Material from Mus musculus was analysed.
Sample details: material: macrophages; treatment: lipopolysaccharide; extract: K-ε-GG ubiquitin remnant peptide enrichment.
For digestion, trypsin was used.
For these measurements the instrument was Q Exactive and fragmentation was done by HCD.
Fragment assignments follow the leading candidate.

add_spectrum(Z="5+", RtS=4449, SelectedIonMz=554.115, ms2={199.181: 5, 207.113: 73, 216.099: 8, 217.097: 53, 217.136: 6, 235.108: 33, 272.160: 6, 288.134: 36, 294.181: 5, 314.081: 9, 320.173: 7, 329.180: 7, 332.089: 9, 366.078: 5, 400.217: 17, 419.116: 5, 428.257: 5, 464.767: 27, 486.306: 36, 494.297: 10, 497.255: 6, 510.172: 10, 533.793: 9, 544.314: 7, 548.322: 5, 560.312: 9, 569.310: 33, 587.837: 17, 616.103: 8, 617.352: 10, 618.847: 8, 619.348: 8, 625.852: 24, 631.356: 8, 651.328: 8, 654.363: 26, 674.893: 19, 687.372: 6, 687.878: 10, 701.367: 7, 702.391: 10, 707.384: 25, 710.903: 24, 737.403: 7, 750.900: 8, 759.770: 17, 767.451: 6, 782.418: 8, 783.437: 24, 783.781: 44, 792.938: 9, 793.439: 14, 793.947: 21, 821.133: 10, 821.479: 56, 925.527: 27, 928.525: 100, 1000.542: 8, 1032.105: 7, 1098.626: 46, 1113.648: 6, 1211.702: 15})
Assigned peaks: a2 = 207.113, internal SQ = 216.099, b2-H2O = 217.097, b2 = 235.108, internal SAL = 272.160, b3-H2O = 288.134, internal PPV = 294.181, internal SQL = 329.180, internal LASQ = 400.217, y8++ = 464.767, y4 = 494.297, y17+++ = 617.352, y5 = 631.356, y12++ = 674.893, y21+++ = 759.770, y22+++ = 783.437, y23+++ = 821.133, y15++ = 821.479, y17++ = 925.527, y8 = 928.525, y10 = 1098.626, y11 = 1211.702
Proposed sequence: FSALASQLVHAPPVHLGIPSLHSFIK (prob. 0.90)
Mods: none
Molecular formula: C131H204N34O32
Monoisotopic mass: 2765.5381 Da
Explained intensity: 56%
Bond coverage: 12 of 25
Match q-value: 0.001
Protein: Kinesin-like protein KIF20A (Kif20a, P97329)
Protein positions: 499-524
Taxon: Mus musculus
Order not fixed by the main ion series: F1-S2, S6-V9, H10-A11, P12-V14, G17-I18, P19-L21, S23-K26